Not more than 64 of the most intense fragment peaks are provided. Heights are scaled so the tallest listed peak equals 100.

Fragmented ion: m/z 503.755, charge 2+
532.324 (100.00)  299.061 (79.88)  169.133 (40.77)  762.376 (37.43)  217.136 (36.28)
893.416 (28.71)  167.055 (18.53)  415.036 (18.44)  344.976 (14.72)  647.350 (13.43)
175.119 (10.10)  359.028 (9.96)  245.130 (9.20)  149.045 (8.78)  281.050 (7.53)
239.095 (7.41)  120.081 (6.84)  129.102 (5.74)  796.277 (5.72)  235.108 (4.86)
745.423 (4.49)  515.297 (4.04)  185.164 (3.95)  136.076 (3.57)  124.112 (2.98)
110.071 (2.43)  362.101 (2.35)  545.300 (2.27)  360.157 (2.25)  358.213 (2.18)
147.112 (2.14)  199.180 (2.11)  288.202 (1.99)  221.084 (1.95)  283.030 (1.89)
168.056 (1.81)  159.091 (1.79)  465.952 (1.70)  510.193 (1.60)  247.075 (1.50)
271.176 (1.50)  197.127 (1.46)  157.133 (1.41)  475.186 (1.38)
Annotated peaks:
y1 175.119
y2 288.202
y4 532.324
y5 647.350
y6 762.376
y7 893.416
b2 245.130
b3 360.157
b4 475.186
y2-NH3 271.176
y4-NH3 515.297
a2 217.136
internal-MD 247.075
internal-PFI 358.213
internal-MDD 362.101
F immonium 120.081
Plausible peptides:
- IMDDPFIR (very high, 99%)
Modified residues: none
Chemical formula: C45H71N11O13S
Bonds covered: 6 of 7
Protein match: COP9 signalosome complex subunit 2 (COPS2, P61201)
Residues: 337-344
Protein's organism: Homo sapiens
Observed mass: 1005.495 Da

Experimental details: Organism: Homo sapiens. Fragmentation by HCD.